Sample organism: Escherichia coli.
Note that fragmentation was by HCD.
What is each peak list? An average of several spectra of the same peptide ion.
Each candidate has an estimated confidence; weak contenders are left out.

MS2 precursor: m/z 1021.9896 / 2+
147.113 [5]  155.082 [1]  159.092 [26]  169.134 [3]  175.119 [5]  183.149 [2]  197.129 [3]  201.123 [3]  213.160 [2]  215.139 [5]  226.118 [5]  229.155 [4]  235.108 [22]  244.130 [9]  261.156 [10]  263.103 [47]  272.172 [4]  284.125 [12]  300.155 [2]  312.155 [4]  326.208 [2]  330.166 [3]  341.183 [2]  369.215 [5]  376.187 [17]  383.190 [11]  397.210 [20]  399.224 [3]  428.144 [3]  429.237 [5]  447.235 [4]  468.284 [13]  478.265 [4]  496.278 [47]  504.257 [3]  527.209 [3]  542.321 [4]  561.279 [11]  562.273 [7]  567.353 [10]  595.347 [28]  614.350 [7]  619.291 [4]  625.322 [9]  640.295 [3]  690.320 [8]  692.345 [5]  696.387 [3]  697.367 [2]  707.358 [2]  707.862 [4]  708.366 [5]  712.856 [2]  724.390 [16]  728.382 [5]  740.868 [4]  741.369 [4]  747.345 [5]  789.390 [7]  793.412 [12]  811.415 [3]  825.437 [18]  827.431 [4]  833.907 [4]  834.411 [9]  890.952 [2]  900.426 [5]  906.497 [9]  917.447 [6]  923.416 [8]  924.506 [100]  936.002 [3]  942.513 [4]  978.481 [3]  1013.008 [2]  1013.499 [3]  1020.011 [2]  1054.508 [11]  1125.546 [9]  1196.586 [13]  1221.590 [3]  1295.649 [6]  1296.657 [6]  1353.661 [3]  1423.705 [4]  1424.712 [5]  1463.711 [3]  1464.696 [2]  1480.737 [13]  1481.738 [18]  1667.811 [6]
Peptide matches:
1) DFLWGGAVAAHQ[+0.9840]VEGGWNK - 99%
Elemental formula: C94H131N25O27; Share of listed intensity explained: 36%; Protein: 6-phospho-beta-glucosidase BglA (bglA, Q46829); Order taken from the database: D1-F2, G6-A7, V8-A9, A10-H11
Identified fragments:
263.103	b2
159.092	immonium W
235.108	a2
1481.738	y15
376.187	b3
561.279	y5
261.156	y2
244.130	y2-NH3
834.411	y16^2
1125.546	b11
690.320	y6
562.273	b4
789.390	y7
1667.811	y16
917.447	b9
1296.657	y12
147.113	y1
900.426	y8-H2O
1424.712	y14
747.345	b7
741.369	y15^2
619.291	b5
447.235	y3
1013.499	p-NH3^2
504.257	y4
1463.711	y15-H2O
640.295	y12-NH3^2
1353.661	b13
890.952	y17^2
1464.696	b14-H2O
1013.008	p-H2O^2
712.856	y14^2